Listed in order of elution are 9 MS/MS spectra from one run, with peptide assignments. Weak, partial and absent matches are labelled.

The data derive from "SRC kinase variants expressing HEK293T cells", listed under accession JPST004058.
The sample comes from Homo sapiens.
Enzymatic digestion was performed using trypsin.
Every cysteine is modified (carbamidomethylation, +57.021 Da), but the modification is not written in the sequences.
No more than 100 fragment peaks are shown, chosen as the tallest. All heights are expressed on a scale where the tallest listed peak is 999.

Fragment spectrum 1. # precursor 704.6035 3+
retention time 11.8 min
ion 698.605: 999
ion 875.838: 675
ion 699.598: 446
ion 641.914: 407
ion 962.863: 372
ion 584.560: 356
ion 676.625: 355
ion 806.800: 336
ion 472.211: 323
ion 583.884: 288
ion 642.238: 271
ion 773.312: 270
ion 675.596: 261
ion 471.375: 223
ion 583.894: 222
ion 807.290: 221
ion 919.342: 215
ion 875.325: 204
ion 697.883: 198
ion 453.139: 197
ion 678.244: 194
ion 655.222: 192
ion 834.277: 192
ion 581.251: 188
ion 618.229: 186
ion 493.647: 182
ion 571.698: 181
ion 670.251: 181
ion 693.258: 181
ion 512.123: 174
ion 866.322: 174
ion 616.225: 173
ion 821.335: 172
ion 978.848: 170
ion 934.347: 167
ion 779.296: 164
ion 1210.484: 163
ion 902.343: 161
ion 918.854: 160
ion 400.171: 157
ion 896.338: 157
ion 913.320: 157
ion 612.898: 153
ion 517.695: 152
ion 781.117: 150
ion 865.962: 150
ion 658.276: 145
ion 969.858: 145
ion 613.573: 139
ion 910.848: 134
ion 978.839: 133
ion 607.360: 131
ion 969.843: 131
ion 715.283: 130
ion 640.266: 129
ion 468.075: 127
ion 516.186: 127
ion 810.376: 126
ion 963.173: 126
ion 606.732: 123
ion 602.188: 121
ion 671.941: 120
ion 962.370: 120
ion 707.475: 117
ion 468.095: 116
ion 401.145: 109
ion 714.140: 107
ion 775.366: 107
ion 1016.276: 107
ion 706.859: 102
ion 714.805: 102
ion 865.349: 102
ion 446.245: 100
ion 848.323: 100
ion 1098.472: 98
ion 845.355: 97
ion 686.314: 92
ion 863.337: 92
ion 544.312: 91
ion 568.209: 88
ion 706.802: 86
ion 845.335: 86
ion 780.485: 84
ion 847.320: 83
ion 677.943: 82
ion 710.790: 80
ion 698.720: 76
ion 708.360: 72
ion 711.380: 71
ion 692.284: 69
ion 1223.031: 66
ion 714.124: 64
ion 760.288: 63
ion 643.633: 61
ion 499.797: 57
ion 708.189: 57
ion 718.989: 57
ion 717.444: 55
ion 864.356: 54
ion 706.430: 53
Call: STSSHGTDEMESSSY(ph)RDR
Probability: 90%
Alternatives: none close
Monoisotopic mass: 2110.7899 Da
Precursor error: -0.6 ppm
Intensity explained: 22%
Bond coverage: 9 of 17
Peak identities:
446.245: y3
612.898: y15+++
616.225: b12-H2O++
640.266: b7-H2O
658.276: b7
670.251: y10++
671.941: parent-H3PO4+++
698.605: parent-H2O+++
773.312: b8
806.800: y13++
845.335: y6-H2O
863.337: y6
866.322: y14-H2O++
875.325: y14++
902.343: b9
918.854: y15++
962.370: y16++

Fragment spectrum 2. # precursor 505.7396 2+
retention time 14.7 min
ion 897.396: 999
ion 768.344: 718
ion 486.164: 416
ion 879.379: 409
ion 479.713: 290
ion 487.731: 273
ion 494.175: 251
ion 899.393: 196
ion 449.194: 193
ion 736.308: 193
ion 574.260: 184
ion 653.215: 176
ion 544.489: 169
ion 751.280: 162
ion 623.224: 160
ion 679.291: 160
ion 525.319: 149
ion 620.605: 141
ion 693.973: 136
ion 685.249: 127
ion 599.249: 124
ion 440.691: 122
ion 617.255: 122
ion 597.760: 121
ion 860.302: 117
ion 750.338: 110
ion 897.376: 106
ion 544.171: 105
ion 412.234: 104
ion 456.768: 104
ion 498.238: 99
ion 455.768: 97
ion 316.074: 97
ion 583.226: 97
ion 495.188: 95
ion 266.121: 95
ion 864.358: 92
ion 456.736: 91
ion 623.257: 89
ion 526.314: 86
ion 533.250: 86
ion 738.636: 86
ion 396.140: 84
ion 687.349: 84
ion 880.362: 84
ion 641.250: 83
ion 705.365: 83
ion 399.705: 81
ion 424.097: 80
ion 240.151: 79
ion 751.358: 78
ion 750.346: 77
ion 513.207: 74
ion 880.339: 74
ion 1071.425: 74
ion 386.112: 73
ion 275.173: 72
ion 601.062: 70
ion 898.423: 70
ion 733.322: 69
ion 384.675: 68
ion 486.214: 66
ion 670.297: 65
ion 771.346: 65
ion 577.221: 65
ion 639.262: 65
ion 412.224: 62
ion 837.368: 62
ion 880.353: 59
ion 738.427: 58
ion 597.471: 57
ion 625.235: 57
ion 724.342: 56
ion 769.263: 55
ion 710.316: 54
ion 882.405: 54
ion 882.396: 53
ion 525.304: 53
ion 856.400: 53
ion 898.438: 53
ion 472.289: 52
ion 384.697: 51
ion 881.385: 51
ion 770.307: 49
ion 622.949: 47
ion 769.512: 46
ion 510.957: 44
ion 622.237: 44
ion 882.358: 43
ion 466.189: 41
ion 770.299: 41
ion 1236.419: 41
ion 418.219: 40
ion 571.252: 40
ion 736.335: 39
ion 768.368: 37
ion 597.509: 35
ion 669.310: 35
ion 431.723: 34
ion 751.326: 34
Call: LEY(ph)LHQK
Probability: 99%
Alternatives: none close
Monoisotopic mass: 1009.4634 Da
Precursor error: +1.2 ppm
Intensity explained: 36%
Bond coverage: 6 of 6
Peak identities:
275.173: y2
384.675: y5++
412.234: y3
440.691: y6-NH3++
449.194: y6++
486.164: b3
525.319: y4
571.252: a4
599.249: b4
622.237: internal Y(ph)LHQ
623.224: internal EY(ph)LH
736.308: b5
751.326: y5-NH3
768.344: y5
864.358: b6
879.379: y6-H2O
880.362: y6-NH3
897.396: y6

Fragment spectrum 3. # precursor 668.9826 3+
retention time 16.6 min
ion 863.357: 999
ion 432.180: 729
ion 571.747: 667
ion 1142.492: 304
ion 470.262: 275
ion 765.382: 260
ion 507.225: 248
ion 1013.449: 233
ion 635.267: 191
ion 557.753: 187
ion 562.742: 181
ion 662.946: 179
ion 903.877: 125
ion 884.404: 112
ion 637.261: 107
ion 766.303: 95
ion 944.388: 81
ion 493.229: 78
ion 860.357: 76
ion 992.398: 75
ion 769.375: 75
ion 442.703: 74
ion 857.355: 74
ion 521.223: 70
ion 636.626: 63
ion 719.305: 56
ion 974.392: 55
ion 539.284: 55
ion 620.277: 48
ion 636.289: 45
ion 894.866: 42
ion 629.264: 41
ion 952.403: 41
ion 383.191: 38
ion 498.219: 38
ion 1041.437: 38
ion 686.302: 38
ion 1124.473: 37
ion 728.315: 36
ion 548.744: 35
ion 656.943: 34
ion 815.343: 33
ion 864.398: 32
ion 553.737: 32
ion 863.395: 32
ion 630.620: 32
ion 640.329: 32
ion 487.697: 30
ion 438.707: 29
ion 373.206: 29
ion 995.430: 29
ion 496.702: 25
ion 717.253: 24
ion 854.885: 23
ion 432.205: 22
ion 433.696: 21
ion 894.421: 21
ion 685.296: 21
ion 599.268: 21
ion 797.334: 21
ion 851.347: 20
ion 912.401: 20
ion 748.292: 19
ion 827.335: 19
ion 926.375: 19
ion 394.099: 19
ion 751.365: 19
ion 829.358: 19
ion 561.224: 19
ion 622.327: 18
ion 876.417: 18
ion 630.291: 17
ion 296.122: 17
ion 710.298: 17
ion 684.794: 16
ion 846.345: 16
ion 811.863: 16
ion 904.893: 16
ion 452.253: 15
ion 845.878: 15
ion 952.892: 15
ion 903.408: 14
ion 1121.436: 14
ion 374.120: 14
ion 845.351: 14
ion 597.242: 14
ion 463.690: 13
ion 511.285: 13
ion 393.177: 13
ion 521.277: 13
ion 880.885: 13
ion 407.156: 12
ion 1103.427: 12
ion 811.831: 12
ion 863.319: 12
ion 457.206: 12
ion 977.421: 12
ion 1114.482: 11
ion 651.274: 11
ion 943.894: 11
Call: RELCSLPATNTET(ph)HPAK
Probability: 45%
Alternatives: RELCSLPATNT(ph)ETHPAK (10%)
Peak identities (top candidate):
383.191: y7-H3PO4++
432.180: y7++
452.253: y4
629.264: b5-NH3
765.382: y7-H3PO4
845.351: y7-H2O
845.878: b14++
846.345: y7-NH3
863.357: y7
977.421: y8

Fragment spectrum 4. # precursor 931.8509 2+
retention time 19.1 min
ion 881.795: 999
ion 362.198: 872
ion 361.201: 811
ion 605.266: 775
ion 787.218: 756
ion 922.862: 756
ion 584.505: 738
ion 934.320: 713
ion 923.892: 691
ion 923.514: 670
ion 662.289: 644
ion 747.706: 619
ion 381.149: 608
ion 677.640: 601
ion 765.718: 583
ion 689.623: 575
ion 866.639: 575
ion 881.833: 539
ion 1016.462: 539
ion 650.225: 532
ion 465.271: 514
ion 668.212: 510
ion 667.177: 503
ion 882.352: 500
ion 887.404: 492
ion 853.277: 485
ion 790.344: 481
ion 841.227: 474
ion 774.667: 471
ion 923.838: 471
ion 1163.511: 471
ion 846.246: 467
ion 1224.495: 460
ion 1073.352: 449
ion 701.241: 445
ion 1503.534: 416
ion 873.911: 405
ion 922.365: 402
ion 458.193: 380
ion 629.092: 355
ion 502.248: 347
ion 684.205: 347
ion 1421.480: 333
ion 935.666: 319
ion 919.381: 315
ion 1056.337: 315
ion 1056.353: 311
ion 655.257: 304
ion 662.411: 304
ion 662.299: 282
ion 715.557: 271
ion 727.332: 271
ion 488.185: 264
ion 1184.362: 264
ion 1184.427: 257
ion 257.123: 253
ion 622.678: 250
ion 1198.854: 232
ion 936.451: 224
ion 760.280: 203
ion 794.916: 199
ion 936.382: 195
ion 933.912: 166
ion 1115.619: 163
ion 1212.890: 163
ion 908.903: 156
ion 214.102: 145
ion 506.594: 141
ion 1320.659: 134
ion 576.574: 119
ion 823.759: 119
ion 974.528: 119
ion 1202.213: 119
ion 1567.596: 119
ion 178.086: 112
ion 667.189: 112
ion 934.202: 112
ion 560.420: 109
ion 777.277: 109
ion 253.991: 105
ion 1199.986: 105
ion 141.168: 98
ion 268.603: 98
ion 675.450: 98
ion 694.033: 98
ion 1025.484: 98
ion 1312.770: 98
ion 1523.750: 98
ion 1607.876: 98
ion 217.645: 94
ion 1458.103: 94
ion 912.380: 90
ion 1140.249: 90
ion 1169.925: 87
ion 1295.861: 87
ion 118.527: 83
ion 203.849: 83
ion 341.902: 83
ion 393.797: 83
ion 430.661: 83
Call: QQSNY(ph)QDEQGEDWR
Probability: 95%
Alternatives: none close
Monoisotopic mass: 1861.6905 Da
Precursor error: -1.7 ppm
Intensity explained: 19%
Bond coverage: 9 of 13
Peak identities:
257.123: b2
361.201: y2
458.193: b4
605.266: y4
662.289: y5
684.205: b5-NH3
701.241: b5
760.280: y11++
790.344: y6
919.381: y7
922.862: parent-H2O++
1056.337: b8-NH3
1073.352: b8

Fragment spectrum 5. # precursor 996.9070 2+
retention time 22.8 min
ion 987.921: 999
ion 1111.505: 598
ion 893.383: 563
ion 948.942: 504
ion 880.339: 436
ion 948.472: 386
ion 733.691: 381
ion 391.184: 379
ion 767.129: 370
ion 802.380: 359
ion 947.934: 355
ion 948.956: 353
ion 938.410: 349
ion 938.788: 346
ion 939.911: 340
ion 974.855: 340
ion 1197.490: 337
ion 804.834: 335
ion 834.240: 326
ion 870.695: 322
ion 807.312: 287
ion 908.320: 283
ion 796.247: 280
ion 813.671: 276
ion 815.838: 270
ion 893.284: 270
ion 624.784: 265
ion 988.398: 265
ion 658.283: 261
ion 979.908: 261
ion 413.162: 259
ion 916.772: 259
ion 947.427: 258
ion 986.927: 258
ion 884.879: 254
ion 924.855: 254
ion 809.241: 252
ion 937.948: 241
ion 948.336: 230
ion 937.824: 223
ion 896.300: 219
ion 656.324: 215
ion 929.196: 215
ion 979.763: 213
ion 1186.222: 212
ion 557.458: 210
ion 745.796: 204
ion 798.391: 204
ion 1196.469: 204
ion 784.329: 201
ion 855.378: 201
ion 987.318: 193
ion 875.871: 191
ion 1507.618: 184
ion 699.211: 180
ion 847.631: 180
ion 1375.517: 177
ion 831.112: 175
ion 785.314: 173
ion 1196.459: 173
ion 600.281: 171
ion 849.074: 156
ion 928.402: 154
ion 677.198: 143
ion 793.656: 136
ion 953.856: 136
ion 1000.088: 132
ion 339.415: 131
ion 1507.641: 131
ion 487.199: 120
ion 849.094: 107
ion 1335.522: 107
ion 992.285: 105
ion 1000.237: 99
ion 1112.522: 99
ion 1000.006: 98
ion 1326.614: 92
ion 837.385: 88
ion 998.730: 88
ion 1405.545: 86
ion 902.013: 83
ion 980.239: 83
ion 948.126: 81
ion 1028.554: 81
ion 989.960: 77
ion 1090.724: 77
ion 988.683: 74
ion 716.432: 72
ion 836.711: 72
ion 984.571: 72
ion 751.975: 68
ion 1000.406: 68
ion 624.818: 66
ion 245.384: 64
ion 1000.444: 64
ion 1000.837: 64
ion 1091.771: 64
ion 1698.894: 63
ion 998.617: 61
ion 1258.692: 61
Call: REDQEGS(ph)PPETSLPY(ph)K
Probability: 90%
Alternatives: none close
Monoisotopic mass: 1991.7915 Da
Precursor error: +4.0 ppm
Intensity explained: 9%
Bond coverage: 4 of 15
Peak identities:
487.199: y3
600.281: y4
658.283: b5
784.329: b7-H3PO4
988.398: parent-NH3++
1111.505: y9
1335.522: y11
1375.517: b12-H2O

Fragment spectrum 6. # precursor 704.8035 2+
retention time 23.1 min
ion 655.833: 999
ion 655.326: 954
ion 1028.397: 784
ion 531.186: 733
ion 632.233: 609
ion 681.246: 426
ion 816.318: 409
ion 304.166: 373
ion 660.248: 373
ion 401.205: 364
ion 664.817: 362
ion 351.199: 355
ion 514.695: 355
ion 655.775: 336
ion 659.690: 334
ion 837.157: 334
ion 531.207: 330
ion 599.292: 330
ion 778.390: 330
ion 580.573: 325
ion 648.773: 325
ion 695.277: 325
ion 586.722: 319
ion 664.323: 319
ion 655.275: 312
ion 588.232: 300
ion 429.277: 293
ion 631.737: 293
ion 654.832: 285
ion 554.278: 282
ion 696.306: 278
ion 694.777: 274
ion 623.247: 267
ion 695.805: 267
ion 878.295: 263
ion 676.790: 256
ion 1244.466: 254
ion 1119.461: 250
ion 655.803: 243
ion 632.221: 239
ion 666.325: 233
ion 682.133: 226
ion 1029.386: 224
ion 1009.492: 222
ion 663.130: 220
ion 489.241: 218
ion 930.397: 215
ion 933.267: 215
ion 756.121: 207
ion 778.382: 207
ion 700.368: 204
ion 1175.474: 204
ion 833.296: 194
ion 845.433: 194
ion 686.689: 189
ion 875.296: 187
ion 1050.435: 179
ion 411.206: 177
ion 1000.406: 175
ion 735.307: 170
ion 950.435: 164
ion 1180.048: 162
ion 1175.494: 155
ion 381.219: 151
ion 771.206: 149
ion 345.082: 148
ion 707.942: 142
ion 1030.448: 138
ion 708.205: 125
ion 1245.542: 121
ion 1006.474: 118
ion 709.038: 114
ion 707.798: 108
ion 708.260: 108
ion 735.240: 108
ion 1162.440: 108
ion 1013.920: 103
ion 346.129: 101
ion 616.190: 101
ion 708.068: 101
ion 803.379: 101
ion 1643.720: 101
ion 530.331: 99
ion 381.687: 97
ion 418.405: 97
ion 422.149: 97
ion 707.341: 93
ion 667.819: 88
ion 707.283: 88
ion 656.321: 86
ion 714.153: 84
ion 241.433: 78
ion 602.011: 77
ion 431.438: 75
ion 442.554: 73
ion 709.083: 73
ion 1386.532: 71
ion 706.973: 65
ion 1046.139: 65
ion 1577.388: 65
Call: TY(ph)MRPSPDFSK
Probability: 98%
Alternatives: none close
Monoisotopic mass: 1407.5894 Da
Precursor error: +2.2 ppm
Intensity explained: 18%
Bond coverage: 6 of 10
Peak identities:
345.082: b2
381.219: y3
514.695: b8++
588.232: b9++
623.247: b10-NH3++
631.737: b10++
632.221: b4
655.803: parent-H3PO4++
695.805: parent-H2O++
696.306: parent-H2O++ isotope
816.318: b6
1028.397: b8
1175.474: b9
1244.466: b10-H2O

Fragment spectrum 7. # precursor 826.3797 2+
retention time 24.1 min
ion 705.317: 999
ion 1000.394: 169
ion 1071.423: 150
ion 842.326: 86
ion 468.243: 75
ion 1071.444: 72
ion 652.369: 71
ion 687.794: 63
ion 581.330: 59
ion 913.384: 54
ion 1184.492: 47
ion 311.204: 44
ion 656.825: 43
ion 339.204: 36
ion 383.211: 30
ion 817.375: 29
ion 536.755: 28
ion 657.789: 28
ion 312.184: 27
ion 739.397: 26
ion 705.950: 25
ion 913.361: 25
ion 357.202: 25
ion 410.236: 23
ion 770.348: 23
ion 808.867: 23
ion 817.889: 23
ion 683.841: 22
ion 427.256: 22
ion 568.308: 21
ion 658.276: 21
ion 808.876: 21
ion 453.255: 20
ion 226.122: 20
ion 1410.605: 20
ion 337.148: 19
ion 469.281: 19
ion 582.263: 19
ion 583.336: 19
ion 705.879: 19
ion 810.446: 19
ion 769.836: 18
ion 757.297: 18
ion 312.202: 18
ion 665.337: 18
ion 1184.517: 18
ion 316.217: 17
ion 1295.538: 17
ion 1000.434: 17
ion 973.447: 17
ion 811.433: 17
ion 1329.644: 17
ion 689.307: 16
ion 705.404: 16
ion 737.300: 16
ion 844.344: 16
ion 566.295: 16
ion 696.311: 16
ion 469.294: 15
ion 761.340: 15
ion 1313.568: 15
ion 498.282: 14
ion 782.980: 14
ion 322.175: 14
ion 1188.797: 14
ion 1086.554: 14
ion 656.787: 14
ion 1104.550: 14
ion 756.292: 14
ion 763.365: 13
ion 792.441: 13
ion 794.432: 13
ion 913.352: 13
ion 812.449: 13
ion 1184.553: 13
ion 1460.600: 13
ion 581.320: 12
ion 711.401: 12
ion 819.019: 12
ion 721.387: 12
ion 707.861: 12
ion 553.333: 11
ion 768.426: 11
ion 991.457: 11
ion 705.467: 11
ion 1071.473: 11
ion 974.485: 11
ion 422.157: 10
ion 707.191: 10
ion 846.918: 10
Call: LEPQIASASEY(ph)AHR
Probability: 95%
Alternatives: none close
Monoisotopic mass: 1650.7403 Da
Precursor error: +2.8 ppm
Intensity explained: 59%
Bond coverage: 9 of 13
Peak identities:
322.175: b3-H2O
339.204: internal PQI
383.211: y3
468.243: b4
553.333: a5
568.308: internal PQIASA
581.330: b5
652.369: b6
656.787: y11++
696.311: y12-H2O++
705.317: y12++
711.401: a7
721.387: b7-H2O
739.397: b7
769.836: y13++
792.441: b8-H2O
810.446: b8
817.375: parent-H2O++
842.326: y6
913.352: y7
1000.394: y8
1071.423: y9
1184.517: y10
1295.538: y11-NH3
1460.600: b13-NH3

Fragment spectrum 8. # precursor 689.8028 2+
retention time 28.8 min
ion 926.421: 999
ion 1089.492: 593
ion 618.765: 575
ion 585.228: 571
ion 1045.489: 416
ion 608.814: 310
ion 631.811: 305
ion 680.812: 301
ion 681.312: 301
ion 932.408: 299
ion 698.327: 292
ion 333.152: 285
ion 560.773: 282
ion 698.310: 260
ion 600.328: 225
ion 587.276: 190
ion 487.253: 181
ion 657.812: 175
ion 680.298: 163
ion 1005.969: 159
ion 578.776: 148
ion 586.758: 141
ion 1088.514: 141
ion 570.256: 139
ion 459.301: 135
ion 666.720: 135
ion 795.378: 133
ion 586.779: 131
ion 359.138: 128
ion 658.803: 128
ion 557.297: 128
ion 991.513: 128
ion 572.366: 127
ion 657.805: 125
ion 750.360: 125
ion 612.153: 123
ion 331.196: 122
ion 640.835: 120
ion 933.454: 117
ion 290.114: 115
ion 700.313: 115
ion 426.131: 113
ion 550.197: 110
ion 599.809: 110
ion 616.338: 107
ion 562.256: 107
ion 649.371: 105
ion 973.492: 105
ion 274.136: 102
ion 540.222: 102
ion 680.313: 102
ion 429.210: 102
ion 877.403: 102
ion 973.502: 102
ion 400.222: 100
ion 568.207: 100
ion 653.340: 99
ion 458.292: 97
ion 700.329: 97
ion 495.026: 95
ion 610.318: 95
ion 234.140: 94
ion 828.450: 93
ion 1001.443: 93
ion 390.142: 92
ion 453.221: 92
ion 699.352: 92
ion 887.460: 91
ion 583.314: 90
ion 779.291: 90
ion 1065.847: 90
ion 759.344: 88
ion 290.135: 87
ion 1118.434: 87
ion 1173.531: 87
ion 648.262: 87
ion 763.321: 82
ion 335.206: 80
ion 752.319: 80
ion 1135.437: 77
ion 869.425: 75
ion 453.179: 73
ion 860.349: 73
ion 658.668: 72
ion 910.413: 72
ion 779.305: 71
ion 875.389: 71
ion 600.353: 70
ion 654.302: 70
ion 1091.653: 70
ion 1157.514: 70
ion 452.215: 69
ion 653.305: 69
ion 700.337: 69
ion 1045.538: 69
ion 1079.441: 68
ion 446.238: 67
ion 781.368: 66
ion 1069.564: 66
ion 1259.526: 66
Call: AAM(ox)YDIISS(ph)PSK
Probability: 90%
Alternatives: none close
Monoisotopic mass: 1377.5887 Da
Precursor error: +1.7 ppm
Intensity explained: 32%
Bond coverage: 8 of 11
Peak identities:
234.140: y2
290.114: b3
331.196: y3
400.222: y4-H3PO4
426.131: internal M(ox)YD
453.179: b4
487.253: y5-H3PO4
550.197: b5-H2O
568.207: b5
585.228: y5
600.328: y6-H3PO4
618.765: y10++
657.805: parent-CH4SO++
680.298: y6-H2O
698.310: y6
828.450: y8-H3PO4
926.421: y8
991.513: y9-H3PO4
1089.492: y9

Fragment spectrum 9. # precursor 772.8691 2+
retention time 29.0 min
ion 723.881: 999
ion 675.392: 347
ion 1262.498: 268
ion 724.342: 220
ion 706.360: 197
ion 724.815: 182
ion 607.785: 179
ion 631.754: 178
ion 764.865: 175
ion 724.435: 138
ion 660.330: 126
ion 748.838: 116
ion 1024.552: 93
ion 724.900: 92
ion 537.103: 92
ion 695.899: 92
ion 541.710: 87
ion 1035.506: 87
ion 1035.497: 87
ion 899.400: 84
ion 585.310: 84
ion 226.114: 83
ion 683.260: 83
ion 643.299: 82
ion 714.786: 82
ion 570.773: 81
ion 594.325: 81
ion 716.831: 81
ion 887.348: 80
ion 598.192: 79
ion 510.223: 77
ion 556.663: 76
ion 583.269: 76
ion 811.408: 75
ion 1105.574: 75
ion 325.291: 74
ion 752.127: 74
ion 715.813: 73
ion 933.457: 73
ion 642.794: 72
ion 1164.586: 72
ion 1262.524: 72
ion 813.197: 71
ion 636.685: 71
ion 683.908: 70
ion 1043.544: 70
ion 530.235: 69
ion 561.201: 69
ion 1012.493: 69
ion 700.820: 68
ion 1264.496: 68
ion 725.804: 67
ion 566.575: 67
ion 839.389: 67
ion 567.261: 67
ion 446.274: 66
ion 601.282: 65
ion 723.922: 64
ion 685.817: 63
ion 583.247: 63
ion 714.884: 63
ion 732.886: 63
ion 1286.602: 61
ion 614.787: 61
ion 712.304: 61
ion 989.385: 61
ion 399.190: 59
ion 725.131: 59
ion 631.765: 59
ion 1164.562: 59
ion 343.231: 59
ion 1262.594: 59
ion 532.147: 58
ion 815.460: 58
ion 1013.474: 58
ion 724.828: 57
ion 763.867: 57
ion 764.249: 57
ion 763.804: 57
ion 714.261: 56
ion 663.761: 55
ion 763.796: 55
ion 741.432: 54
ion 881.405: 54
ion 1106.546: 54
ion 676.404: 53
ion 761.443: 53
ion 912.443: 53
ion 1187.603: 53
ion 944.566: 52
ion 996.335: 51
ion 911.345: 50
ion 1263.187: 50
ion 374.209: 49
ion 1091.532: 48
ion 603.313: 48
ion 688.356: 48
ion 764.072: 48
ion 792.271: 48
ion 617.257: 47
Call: FIGS(ph)PRTPVS(ph)PVK
Probability: 55%
Alternatives: FIGSPRT(ph)PVS(ph)PVK (30%)
Peak identities (top candidate):
343.231: y3
510.223: y4
601.282: b11-H3PO4++
642.794: y11++
643.299: y11++ isotope
688.356: y6-H2O
706.360: y6
723.881: parent-H3PO4++
763.867: parent-H2O++
839.389: b7
1035.506: b9
1043.544: y9-NH3